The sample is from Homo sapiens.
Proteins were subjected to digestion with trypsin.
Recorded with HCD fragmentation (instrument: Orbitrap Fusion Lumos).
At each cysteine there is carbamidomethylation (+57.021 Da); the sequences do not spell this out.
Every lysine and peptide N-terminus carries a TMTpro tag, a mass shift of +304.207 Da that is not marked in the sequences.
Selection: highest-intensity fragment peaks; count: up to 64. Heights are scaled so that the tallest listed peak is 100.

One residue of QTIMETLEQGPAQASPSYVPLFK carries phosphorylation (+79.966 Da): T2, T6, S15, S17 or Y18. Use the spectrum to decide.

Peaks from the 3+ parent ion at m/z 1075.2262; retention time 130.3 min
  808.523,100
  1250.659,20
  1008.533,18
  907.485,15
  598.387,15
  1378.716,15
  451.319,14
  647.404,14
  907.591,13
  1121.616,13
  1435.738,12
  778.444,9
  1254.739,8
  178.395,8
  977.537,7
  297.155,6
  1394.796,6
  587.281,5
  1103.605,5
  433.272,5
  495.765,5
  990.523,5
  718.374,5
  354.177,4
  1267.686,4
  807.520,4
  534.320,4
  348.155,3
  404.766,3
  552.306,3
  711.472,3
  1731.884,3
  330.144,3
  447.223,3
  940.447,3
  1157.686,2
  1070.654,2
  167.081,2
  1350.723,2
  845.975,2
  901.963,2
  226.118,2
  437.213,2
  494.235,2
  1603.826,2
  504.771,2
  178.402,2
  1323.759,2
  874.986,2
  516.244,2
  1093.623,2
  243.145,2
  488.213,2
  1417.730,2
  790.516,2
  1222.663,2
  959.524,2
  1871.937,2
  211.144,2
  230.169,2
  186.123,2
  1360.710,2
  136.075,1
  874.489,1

Modification site S15, peptide QTIMETLEQGPAQAS[Phospho]PSYVPLFK. The signal assigned to y7 at 1157.686 and y8 at 1254.739 is compatible with S15 and not with S17. The fragment evidence, y6 at 1070.654, y7 at 1157.686 and y8 at 1254.739, agrees with S15 but not with Y18. Agreement with b6 at 1008.533, b8 at 1250.659 and b9 at 1378.716 is found for S15 but not for T6.

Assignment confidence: firm, 99%
Matched peaks: 136.075 (imm. Y), 211.144 (int. PL), 226.118 (int. GPA), 297.155 (int. PAQ), 330.144 (int. PSY-H2O), 348.155 (int. PSY), 354.177 (int. QGPA), 404.766 (y4^2), 433.272 (b1), 447.223 (int. PSYV), 451.319 (y1), 534.320 (b2), 598.387 (y2), 647.404 (b3), 711.472 (y3), 778.444 (b4), 790.516 (y4-H2O), 808.523 (y4), 845.975 (y13-H3PO4^2), 874.489 (y14-H3PO4^2), 874.986 (y14-H3PO4^2 iso1), 907.485 (b5), 907.591 (y5), 990.523 (b6-H2O), 1008.533 (b6), 1070.654 (y6), 1093.623 (a7), 1103.605 (b7-H2O), 1121.616 (b7), 1157.686 (y7), 1222.663 (a8), 1250.659 (b8), 1254.739 (y8), 1323.759 (y9-H3PO4), 1350.723 (a9), 1360.710 (b9-H2O), 1378.716 (b9), 1394.796 (y10-H3PO4), 1417.730 (b10-H2O), 1435.738 (b10), 1603.826 (b12), 1731.884 (b13), 1871.937 (b15-H3PO4)